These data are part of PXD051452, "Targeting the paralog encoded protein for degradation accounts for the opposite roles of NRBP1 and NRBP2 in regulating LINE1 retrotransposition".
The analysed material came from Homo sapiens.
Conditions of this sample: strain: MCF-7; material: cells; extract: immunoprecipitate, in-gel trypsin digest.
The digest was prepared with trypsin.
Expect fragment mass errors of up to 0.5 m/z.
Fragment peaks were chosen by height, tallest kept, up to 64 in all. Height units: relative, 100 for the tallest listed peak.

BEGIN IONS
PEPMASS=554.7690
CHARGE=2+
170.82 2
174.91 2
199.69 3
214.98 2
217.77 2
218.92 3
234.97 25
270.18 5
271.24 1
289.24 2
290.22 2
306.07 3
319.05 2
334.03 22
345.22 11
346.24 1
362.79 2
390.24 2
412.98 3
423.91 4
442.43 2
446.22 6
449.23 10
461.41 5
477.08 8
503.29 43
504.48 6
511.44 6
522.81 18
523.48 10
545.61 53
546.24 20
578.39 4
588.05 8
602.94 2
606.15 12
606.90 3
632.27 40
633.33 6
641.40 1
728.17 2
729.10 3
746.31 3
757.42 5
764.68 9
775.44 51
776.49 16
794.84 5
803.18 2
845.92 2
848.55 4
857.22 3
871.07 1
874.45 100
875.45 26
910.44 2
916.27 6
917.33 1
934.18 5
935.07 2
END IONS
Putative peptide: SM[Oxidation]VE[Methyl]EGTGLR (high, 90%)
Modified residues: oxidation on M2 and methylation on E4 | Chemical formula: C44H77N13O18S | Bonds covered: 6 of 9 | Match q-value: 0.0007 | Protein match: Plectin (PLEC, Q15149) | Taxon: Homo sapiens | Neutral mass: 1107.523 Da | Order taken from the database: S1-M2, G8-R10
Annotation:
y8	874.45
p-H2O^2+	545.61
y7	775.44
y5	503.29
y6	632.27
y8 M+1	875.45
b2	234.97
b3	334.03
y7 M+1	776.49
b5	606.15
y3	345.22
a4	449.23
b4	477.08
b9-H2O	916.27
y6 M+1	633.33
y5 M+1	504.48
y4	446.22
y2-H2O	270.18
y7-H2O	757.42
a3	306.07
b7-H2O	746.31
b8-H2O	803.18
b9-H2O M+1	917.33